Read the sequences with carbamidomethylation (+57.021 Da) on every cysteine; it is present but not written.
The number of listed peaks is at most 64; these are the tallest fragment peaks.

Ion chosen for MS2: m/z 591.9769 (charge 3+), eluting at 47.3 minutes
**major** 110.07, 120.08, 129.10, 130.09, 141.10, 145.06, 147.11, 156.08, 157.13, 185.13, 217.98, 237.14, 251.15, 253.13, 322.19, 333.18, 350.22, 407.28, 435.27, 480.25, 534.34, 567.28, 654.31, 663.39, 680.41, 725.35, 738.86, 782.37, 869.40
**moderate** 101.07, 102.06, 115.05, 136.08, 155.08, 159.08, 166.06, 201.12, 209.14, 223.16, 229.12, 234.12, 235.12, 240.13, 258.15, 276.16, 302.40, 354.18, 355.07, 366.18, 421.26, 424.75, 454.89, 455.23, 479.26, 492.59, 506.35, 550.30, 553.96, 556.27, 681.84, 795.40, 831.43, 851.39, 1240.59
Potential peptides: {"LALHVEK[GG]SGASSFGEK": 0.99}
Modified residues: a diglycine remnant of ubiquitin on K7
Theoretical neutral mass: 1772.9057 Da
Precursor mass error: +1.8 ppm
Matched intensity: 78%
Cleavages seen: 14 of 15
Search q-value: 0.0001
Taxon: Homo sapiens
Precursor neutral mass: 1772.909 Da
Order not shown by the fragments: L1-A2
Peak assignments: 102.06 is Imm-E | 110.07 is Imm-H | 120.08 is Imm-F | 129.10 is y1-18 | 130.09 is y1-17 | 145.06 is int(SG) | 147.11 is y1 | 157.13 is a2 | 159.08 is int(AS) | 185.13 is b2 | 201.12 is int(VE-28) | 209.14 is int(HV-28) | 223.16 is int(LH-28) | 229.12 is int(VE) | 237.14 is int(HV) | 251.15 is int(LH) | 258.15 is y2-18 | 276.16 is y2 | 322.19 is int(ALH) | 333.18 is y3 | 350.22 is int(LHV) | 354.18 is y7-18^2 | 366.18 is int(HVE) | 407.28 is a4 | 421.26 is int(ALHV) | 435.27 is b4 | 479.26 is int(LHVE) | 480.25 is y4 | 506.35 is a5 | 534.34 is b5 | 556.27 is y10^2 | 567.28 is y5 | 654.31 is y6 | 663.39 is b6 | 725.35 is y7 | 738.86 is y13^2 | 782.37 is y8 | 795.40 is y14^2 | 851.39 is y9-18 | 869.40 is y9 | 1240.59 is y11

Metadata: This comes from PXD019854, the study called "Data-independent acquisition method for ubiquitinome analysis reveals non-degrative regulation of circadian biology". The sample was prepared from Homo sapiens. Recorded for this sample: strain: U2OS; material: cells; treatment: MG132 (proteasome inhibitor); dose: 10 µM; time: 4 h; medium: DMEM with 10% fetal bovine serum; extract: diGly (K-ε-GG) antibody enrichment; fraction: pool P1. The peptides come from proteins digested with trypsin. The mass spectrometer used was Q Exactive, with HCD as the fragmentation method.